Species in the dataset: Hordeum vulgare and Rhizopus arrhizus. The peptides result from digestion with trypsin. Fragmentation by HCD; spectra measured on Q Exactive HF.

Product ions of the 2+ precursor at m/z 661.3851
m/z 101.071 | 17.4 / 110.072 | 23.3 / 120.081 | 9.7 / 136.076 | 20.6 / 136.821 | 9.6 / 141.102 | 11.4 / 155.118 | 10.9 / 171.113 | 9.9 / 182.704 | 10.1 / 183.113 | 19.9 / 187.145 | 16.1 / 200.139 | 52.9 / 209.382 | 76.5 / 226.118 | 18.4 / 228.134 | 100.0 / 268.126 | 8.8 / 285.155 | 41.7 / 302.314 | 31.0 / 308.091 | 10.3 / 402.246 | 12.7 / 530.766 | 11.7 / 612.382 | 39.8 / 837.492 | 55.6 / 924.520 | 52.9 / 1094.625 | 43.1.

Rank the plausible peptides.
NLGISPQPINLR
P(correct): 0.99

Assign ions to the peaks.
  101.071 Imm-Q
  171.113 int(LG)
  200.139 a2
  226.118 int(PQ)
  228.134 b2
  268.126 b3-NH3
  285.155 b3
  402.246 y3
  612.382 y5
  837.492 y7
  924.520 y8
  1094.625 y10

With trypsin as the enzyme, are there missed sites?
Zero missed sites.

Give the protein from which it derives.
Vacuolar protein sorting-associated protein 1 (G6F51_008125, A0A9P7C925, Rhizopus oryzae), residues 117 to 128 (other genes whose proteins hold it: 3).

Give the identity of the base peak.
Ion b2 is the peak at m/z 228.134: the first 2 residues (NL), charge 1+.